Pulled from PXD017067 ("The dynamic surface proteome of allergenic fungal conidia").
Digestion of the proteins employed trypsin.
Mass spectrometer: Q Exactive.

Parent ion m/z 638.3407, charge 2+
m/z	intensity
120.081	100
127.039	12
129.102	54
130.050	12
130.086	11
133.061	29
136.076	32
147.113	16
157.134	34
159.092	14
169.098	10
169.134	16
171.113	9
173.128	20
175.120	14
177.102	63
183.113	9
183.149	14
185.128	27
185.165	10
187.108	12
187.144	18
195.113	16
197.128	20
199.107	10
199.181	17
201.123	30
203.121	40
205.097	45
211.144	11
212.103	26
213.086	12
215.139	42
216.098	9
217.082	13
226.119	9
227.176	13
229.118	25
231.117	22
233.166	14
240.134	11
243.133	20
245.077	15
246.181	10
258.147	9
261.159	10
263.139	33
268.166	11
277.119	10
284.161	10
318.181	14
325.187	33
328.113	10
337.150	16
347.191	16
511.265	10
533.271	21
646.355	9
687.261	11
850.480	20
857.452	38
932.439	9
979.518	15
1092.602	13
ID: GFLTPNLWAEK
Confidence: 0.99
Monoisotopic mass: 1274.6659 Da | Precursor error: +0.7 ppm | Bonds covered: 7 of 10 | Source protein: Small ribosomal subunit protein uS5 (AA0117_g2413, A0A177E3F8) | Observed mass: 1274.667 Da
Peak assignments: 147.113 is y1 | 347.191 is y3 | 533.271 is y4 | 646.355 is y5 | 857.452 is y7 | 205.097 is b2 | 318.181 is b3 | 129.102 is y1-H2O | 130.086 is y1-NH3 | 258.147 is y2-H2O | 177.102 is a2 | 325.187 is internal-PNL | 511.265 is internal-PNLW | 120.081 is Imm-F | 159.092 is Imm-W